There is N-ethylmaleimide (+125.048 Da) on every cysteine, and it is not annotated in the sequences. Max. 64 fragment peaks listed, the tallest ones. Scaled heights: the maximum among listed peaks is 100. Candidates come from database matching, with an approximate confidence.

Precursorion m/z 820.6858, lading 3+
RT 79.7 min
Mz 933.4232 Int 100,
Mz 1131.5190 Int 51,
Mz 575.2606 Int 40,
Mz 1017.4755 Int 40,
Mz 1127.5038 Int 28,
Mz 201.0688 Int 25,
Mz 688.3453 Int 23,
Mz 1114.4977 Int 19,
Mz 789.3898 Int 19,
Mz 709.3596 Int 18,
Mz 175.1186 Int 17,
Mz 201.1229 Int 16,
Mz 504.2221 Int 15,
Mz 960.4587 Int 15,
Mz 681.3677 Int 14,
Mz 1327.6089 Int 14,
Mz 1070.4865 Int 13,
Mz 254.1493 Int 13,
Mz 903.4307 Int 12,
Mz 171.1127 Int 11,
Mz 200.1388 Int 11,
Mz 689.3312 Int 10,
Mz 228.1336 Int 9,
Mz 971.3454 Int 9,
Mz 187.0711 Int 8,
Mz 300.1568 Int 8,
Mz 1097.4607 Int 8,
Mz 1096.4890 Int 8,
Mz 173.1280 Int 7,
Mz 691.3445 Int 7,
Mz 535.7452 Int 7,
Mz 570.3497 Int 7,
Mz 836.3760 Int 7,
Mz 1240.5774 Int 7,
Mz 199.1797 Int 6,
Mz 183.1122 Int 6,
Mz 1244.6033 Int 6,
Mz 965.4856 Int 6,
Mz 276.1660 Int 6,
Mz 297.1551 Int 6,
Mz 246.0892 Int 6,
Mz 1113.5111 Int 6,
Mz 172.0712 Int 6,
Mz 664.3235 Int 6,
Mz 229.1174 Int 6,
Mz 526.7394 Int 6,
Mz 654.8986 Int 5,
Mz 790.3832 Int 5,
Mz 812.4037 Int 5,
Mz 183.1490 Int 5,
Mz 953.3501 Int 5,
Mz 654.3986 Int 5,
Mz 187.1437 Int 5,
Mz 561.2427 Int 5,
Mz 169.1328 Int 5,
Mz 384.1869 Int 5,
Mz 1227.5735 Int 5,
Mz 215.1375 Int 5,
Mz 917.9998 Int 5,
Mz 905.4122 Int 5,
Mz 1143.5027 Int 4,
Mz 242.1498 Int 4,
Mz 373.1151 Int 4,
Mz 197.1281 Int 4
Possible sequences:
1. EGICGSCAMNINGGNTLACTR - very high
PTMs: only the fixed ones
Monoisotopic mass: 2459.0338 Da
Precursor error: +0.7 ppm
Residues the ladder does not order: E1-G2, C4-N10
Assignments: y1 175.1186, b2 187.0711, y2 276.1660, b3 300.1568, CGS internal 373.1151, y3 504.2221, y4 575.2606, y5 688.3453, y6 789.3898, y7 903.4307, b8-H2O 953.3501, y8 960.4587, y9 1017.4755, y10-H2O 1113.5111, y10-NH3 1114.4977, y10 1131.5190, y11-NH3 1227.5735, y11 1244.6033

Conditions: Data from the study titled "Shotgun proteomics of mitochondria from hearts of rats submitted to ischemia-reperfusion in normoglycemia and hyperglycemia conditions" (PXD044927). Derived from Rattus norvegicus. The enzyme used for digestion was trypsin. Note that the instrument was Q Exactive HF.